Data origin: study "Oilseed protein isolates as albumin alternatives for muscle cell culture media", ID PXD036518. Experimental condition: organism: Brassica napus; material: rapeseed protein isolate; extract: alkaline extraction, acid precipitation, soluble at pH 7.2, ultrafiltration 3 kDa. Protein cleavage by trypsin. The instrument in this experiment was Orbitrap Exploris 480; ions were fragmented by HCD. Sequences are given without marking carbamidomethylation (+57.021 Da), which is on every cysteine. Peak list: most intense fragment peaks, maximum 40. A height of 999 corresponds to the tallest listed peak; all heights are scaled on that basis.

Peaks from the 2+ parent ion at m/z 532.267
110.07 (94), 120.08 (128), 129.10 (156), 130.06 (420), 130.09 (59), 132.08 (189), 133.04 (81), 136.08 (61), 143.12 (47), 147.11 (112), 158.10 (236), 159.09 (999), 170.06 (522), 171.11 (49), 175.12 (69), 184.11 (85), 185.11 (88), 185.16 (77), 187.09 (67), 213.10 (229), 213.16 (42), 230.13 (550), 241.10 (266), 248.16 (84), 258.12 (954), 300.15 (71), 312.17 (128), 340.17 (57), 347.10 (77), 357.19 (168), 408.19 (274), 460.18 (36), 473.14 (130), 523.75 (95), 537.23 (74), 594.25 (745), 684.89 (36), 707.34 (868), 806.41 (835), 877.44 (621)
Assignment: WAVLGECTK
Probability: 99%
Next best: n/a
Modified residues: only the fixed ones
Formula: C47H74N12O14S
Explained intensity: 72%
Measured neutral mass: 1062.519 Da
Matched peaks: {"Imm-W": 159.09, "b2": 258.12, "y6": 707.34, "y7": 806.41, "y5": 594.25, "y8": 877.44, "a2": 230.13, "y3": 408.19, "b3": 357.19, "y1-H2O": 129.10, "y1": 147.11, "precursor-NH3++": 523.75, "y2": 248.16, "Imm-C(cam)": 133.04, "int GEC": 347.10, "int VL-CO": 185.16, "y4": 537.23, "int LGE": 300.15, "y1-NH3": 130.09, "int AV": 171.11, "int AV-CO": 143.12, "int VL": 213.16, "int LGEC": 460.18}